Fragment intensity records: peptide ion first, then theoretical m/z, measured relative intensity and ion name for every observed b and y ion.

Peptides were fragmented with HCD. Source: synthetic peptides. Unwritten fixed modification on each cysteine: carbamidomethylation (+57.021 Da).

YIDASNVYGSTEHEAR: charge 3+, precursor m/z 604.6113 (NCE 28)
175.119 = 7 y1
246.156 = 5 y2
277.155 = 24 b2
375.199 = 6 y3
392.182 = 12 b3
415.194 = 2 y7++
443.704 = 4 y8++
512.258 = 8 y4
525.236 = 11 y9++
574.770 = 5 y10++
631.792 = 8 y11++
675.308 = 20 y12++
710.826 = 15 y13++
742.348 = 6 y6
768.340 = 100 y14++
824.882 = 11 y15++
829.380 = 8 y7
886.401 = 28 y8
1049.465 = 31 y9
1148.533 = 3 y10

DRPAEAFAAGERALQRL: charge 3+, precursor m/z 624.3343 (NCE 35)
132.102 = 4 y1
272.135 = 35 b2
288.203 = 3 y2
320.656 = 3 b6++
378.746 = 12 y6++
394.190 = 6 b7++
416.262 = 4 y3
429.709 = 7 b8++
440.225 = 2 b4
465.227 = 2 b9++
471.778 = 2 y8++
507.296 = 3 y9++
529.346 = 5 y4
542.815 = 5 y10++
569.268 = 12 b5
600.383 = 14 y5
616.349 = 6 y11++
636.310 = 8 b12++
640.305 = 25 b6
651.867 = 22 y12++
671.829 = 3 b13++
716.389 = 13 y13++
728.371 = 7 b14++
751.907 = 16 y14++
787.373 = 15 b7
792.400 = 13 b15++
800.434 = 100 y15++
858.410 = 10 b8
929.448 = 4 b9
986.469 = 2 b10
1115.512 = 3 b11

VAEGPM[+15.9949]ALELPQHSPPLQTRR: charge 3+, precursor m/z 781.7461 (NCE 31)
171.113 = 42 b2
175.119 = 20 y1
300.155 = 8 b3
357.177 = 3 b4
385.735 = 4 y6++
434.262 = 25 y7++
477.778 = 17 y8++
546.307 = 12 y9++
610.336 = 2 y10++
658.863 = 85 y11++
672.302 = 2 b7
715.405 = 65 y12++
770.463 = 2 y6
779.926 = 93 y13++
836.468 = 97 y14++
867.516 = 15 y7
871.987 = 100 y15++
945.504 = 24 y16++
954.548 = 6 y8
994.031 = 16 y17++
1022.541 = 31 y18++
1087.063 = 15 y19++
1091.607 = 8 y9
1122.581 = 9 y20++
1316.718 = 3 y11

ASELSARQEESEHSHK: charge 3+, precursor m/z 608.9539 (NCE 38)
147.113 = 14 y1
159.076 = 42 b2
284.172 = 39 y2
288.119 = 17 b3
371.204 = 34 y3
508.263 = 29 y4
669.313 = 25 y11++
712.829 = 100 y12++
724.337 = 13 y6
769.371 = 94 y13++
833.893 = 41 y14++
853.380 = 11 y7
877.409 = 36 y15++